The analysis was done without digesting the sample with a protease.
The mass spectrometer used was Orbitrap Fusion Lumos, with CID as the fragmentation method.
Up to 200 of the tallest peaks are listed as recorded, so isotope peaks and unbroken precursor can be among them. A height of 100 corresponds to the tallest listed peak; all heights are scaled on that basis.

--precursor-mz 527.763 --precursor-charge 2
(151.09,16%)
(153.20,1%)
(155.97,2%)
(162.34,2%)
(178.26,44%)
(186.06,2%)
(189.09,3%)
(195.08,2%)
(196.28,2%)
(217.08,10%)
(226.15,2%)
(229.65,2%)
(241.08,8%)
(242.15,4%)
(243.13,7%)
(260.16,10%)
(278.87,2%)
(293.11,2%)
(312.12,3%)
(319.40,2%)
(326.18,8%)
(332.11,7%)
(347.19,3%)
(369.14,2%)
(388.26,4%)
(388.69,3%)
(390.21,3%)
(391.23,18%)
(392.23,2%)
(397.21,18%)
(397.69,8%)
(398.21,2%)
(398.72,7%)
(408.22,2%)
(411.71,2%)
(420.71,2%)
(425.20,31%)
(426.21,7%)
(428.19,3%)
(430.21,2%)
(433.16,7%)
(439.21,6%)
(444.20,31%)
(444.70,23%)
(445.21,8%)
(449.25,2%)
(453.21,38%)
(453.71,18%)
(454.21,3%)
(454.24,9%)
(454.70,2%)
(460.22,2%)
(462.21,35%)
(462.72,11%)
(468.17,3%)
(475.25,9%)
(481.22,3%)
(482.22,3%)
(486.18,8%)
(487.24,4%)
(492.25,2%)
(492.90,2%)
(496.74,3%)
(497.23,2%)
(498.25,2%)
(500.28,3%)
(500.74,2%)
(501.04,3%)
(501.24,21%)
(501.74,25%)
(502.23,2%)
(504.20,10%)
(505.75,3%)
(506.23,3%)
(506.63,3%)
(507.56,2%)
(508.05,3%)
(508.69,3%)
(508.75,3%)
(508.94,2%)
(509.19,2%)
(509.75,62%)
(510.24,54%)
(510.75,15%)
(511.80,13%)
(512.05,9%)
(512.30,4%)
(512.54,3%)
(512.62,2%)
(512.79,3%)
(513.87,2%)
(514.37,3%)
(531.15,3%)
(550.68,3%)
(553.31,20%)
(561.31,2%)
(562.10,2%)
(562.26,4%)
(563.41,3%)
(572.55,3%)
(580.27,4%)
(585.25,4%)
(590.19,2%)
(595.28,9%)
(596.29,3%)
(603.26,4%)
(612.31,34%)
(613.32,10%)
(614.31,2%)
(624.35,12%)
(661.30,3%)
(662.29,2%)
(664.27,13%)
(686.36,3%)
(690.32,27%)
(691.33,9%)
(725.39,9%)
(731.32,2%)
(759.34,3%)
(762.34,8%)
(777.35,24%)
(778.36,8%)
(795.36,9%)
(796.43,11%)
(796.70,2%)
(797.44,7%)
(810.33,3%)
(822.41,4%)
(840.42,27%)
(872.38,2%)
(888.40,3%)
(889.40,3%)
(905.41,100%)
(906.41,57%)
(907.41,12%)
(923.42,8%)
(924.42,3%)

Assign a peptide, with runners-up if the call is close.
EEAIHQSQL
Estimated probability: 99%

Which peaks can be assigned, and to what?
241.08 b2-18
242.15 y2-18
243.13 y2-17
260.16 y2
312.12 b3-18
347.19 y3
390.21 y7-17^2+
398.72 y7^2+
425.20 b4-18
426.21 b4-18 M+1
453.21 b8-18^2+
453.71 b8-18^2+ M+1
454.21 b8-18^2+ M+2
462.21 b8^2+
462.72 b8^2+ M+1
475.25 y4
481.22 internal-HQSQ
562.26 b5-18
580.27 b5
595.28 y5-17
596.29 y5-17 M+1
612.31 y5
613.32 y5 M+1
690.32 b6-18
691.33 b6-18 M+1
725.39 y6
777.35 b7-18
778.36 b7-18 M+1
795.36 b7
796.43 y7
797.44 y7 M+1
905.41 b8-18
906.41 b8-18 M+1
907.41 b8-18 M+2
923.42 b8
924.42 b8 M+1

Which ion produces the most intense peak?
m/z: 905.41 | Ion: b8-18 | Description: the first 8 residues (EEAIHQSQ), charge 1+ after loss of water